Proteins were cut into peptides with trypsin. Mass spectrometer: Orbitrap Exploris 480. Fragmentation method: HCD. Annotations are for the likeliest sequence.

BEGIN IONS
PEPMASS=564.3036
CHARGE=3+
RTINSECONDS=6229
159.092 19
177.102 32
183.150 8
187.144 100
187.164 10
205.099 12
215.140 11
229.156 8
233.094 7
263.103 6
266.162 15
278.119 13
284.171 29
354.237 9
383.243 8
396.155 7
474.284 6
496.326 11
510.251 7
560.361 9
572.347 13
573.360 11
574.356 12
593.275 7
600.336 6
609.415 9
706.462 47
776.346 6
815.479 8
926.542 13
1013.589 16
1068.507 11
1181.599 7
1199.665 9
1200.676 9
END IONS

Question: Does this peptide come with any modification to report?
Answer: Modifications to report: none.

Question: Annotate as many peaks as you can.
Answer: 284.171: y2 | 383.243: y3 | 496.326: y4 | 609.415: y5 | 706.462: y6 | 926.542: y8 | 1013.589: y9 | 1199.665: y10 | 600.336: y10++ | 215.140: b2 | 266.162: y2-H2O | 187.144: a2 | 560.361: PLLVH internal | 159.092: W immonium | 1200.676: y10 M+1

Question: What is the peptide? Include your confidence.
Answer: TIYNWSGYPLLVHK (prob. 99%)